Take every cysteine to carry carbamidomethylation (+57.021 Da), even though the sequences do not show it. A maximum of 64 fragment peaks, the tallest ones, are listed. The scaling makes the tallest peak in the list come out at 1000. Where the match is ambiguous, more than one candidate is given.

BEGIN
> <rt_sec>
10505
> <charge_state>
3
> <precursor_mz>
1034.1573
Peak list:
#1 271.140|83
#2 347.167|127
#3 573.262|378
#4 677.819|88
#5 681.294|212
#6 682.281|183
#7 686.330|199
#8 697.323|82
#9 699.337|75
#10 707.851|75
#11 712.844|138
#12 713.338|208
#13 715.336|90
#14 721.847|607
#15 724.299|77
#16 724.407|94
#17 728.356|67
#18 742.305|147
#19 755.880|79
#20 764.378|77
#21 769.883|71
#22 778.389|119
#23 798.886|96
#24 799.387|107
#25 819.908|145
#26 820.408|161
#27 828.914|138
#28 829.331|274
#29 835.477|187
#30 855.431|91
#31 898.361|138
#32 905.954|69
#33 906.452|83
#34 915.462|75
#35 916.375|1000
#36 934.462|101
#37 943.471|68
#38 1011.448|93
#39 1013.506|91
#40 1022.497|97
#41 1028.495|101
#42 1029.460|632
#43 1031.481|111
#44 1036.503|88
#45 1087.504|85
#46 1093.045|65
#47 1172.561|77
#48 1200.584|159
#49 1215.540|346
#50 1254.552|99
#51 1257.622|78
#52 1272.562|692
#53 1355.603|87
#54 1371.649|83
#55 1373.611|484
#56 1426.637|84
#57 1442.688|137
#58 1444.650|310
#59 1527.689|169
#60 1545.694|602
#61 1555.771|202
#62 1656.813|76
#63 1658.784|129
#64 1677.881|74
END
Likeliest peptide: unassigned

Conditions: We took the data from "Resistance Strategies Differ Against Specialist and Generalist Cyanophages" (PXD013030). The sample was digested using trypsin. The fragmentation method was HCD, and the measurements were made on Q Exactive.